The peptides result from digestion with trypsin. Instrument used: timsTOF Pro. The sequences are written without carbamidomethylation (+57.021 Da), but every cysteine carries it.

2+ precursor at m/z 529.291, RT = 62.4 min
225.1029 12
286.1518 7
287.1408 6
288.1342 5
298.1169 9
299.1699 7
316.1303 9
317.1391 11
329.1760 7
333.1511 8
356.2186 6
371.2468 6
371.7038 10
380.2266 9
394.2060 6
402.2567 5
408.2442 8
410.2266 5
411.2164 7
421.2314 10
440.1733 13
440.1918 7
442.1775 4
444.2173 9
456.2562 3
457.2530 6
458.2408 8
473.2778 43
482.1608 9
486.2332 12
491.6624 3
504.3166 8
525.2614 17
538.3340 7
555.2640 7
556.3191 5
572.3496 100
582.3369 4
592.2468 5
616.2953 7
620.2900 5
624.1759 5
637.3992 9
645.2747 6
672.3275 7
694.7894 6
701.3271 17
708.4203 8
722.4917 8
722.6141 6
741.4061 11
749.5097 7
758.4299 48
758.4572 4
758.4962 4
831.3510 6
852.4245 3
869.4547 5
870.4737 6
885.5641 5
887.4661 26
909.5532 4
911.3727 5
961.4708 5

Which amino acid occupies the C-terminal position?
R, that is, arginine.

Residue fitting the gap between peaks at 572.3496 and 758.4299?
A difference of 186.0803 is observed; it matches tryptophan (W), residue mass 186.0793.

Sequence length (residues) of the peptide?
It has 9 residues.

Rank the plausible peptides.
GLEWVANIR [98%]

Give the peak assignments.
299.1699 is internal ANI; 456.2562 is y4-NH3; 458.2408 is a4; 473.2778 is y4; 486.2332 is b4; 572.3496 is y5; 741.4061 is y6-NH3; 758.4299 is y6; 869.4547 is y7-H2O; 887.4661 is y7